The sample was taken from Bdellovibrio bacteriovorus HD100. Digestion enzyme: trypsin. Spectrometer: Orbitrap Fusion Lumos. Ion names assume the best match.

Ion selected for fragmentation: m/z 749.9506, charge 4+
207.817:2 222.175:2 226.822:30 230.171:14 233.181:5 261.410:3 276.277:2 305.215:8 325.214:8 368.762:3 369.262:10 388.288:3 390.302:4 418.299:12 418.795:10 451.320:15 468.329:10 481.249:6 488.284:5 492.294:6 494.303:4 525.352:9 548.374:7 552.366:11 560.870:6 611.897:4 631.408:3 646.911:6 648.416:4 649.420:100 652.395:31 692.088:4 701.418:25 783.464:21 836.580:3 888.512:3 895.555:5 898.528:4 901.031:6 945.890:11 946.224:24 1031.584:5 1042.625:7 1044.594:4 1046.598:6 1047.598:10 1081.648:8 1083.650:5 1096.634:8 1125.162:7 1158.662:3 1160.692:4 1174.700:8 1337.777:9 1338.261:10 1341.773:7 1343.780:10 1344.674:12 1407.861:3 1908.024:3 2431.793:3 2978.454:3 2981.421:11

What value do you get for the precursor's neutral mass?
2995.773 Da [(m/z − 1.00728) × 4].

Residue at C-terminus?
K (lysine).

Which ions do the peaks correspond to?
451.320 = y1, 552.366 = y2, 649.420 = y3, 325.214 = y3²⁺, 895.555 = y5, 1042.625 = y6, 888.512 = y10²⁺, 1031.584 = y13²⁺, 369.262 = b1²⁺, 836.580 = b2, 418.795 = b2²⁺, 468.329 = b3²⁺, 525.352 = b4²⁺, 560.870 = b5²⁺, 646.911 = b7²⁺, 652.395 = b10³⁺, 701.418 = b11³⁺, 1125.162 = b12²⁺, 1174.700 = b13²⁺, 783.464 = b13³⁺, 631.408 = y3-H2O, 305.215 = cleaved tag

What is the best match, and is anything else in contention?
(+304.21)-K(+304.21)VVNATADK(+304.21)DFFVPTK(+304.21)
Reliability: high
Other candidates: none

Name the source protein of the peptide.
Fibrinogen C-terminal domain-containing protein (Bd2581, Q6MK33), residues 45 to 60.